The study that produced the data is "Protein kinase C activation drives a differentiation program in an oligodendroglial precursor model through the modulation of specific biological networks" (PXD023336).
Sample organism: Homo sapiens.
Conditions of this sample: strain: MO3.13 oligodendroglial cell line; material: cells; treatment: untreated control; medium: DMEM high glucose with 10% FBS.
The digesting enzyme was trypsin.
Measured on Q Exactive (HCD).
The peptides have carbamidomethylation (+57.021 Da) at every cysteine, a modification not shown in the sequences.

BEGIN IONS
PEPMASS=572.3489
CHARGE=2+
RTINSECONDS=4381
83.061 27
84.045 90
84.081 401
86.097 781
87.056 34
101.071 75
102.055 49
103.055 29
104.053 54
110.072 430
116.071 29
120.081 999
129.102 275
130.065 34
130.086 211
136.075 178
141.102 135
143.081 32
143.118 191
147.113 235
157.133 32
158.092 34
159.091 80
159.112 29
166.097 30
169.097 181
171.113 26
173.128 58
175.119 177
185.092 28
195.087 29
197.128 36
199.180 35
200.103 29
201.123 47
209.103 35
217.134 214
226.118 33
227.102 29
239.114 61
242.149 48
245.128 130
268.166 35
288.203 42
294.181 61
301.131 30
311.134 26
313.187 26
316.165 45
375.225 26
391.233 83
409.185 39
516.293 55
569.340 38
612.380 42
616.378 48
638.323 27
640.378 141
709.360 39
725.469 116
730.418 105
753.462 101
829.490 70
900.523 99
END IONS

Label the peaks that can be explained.
147.113 [y(1) +K], 294.181 [y(2) +F], 391.233 [y(3) +P], 569.340 [b(5)], 640.378 [b(6) +A], 753.462 [b(7) +L], 129.102 [y(1)-H2O], 130.086 [y(1)-NH3], 612.380 [a(6)], 725.469 [a(7)], 84.045 [imm. E-H2O], 84.081 [imm. K-NH3], 86.097 [imm. L/I], 102.055 [imm. E], 120.081 [imm. F]

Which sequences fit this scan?
RAEVLALPFK [99%]
Probably mixed in: FPAVNSLIQR, charge 2, m/z 572.83; its peaks: 175.119 [y(1)], 245.128 [b(2)], 316.165 [b(3)], 616.378 [y(5)], 730.418 [y(6)], 829.490 [y(7)], 900.523 [y(8)]